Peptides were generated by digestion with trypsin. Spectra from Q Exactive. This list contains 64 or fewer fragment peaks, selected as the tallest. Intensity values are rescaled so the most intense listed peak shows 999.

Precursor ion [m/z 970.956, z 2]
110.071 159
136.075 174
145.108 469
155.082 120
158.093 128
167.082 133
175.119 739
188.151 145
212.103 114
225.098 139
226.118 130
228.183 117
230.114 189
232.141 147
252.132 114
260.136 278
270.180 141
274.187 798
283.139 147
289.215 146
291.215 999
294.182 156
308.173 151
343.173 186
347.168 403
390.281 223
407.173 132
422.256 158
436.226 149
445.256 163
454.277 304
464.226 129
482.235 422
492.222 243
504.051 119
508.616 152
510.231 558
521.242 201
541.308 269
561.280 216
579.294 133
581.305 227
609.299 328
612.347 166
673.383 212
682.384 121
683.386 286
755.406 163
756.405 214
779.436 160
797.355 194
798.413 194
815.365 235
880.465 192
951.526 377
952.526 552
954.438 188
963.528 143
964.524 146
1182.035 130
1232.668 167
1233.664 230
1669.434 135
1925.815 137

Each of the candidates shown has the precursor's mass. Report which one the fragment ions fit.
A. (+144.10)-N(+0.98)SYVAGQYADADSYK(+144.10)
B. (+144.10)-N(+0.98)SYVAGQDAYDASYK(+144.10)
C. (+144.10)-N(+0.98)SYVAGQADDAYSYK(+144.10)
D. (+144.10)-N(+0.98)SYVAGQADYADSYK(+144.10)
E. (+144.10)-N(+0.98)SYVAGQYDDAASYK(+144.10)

Option E.

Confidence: high
Ions assigned: 136.075 = imm. Y, 145.108 = intact tag, 212.103 = AAS-H2O internal, 230.114 = AAS internal, 232.141 = a1, 260.136 = b1, 274.187 = y1-NH3, 291.215 = y1, 347.168 = b2, 454.277 = y2, 482.235 = a3, 492.222 = b3-H2O, 510.231 = b3, 541.308 = y3, 581.305 = a4, 609.299 = b4, 612.347 = y4, 683.386 = y5, 798.413 = y6